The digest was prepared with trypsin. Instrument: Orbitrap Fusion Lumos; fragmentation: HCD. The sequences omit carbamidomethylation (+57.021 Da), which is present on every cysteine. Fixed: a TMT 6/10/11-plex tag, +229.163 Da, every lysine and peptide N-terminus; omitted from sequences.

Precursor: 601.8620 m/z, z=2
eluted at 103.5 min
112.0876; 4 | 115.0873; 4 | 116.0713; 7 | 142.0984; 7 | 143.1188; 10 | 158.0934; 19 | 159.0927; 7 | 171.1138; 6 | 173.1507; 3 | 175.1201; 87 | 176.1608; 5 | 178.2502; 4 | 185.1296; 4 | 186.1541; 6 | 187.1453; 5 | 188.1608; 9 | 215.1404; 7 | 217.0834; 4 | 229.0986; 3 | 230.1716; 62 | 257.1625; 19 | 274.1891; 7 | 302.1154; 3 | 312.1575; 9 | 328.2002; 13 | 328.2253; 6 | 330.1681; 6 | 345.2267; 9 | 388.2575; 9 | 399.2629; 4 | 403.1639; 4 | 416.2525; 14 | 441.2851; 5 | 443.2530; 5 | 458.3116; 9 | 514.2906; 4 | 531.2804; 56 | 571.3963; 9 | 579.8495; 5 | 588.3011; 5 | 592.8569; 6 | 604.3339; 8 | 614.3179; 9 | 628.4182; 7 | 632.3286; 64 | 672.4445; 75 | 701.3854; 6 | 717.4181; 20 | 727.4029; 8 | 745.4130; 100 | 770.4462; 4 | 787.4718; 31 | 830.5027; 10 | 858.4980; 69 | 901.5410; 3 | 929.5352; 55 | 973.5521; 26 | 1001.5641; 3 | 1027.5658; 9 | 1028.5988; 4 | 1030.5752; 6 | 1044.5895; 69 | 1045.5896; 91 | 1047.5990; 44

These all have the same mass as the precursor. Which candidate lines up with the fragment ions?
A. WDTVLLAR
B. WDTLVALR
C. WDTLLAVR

Option C: WDTLLAVR. In terms of matched b and y ions, the counts are 8 for A, 10 for B and 14 for C.

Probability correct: 99%
Fragment ions: 745.4130 b(4) | 175.1201 y(1) | 672.4445 y(6) | 858.4980 b(5) | 632.3286 b(3) | 230.1716 tag ion | 531.2804 b(2) | 929.5352 b(6) | 787.4718 y(7) | 717.4181 a(4) | 158.0934 y(1)-17 | 257.1625 y(2)-17 | 416.2525 b(1) | 328.2002 y(3)-17 | 143.1188 internal AV-28 | 830.5027 a(5) | 571.3963 y(5) | 312.1575 internal DTL-18 | 388.2575 a(1) | 345.2267 y(3) | 458.3116 y(4) | 614.3179 b(3)-18 | 727.4029 b(4)-18 | 604.3339 a(3) | 274.1891 y(2) | 159.0927 imm(W) | 215.1404 internal TL | 330.1681 internal DTL | 171.1138 internal AV | 328.2253 internal TLL | 592.8569 precursor-18^2 | 443.2530 internal DTLL | 441.2851 y(4)-17 | 187.1453 internal TL-28 | 185.1296 internal LA | 1028.5988 b(7) | 770.4462 y(7)-17 | 112.0876 imm(R-17) | 399.2629 internal TLLA | 217.0834 internal DT | 901.5410 a(6)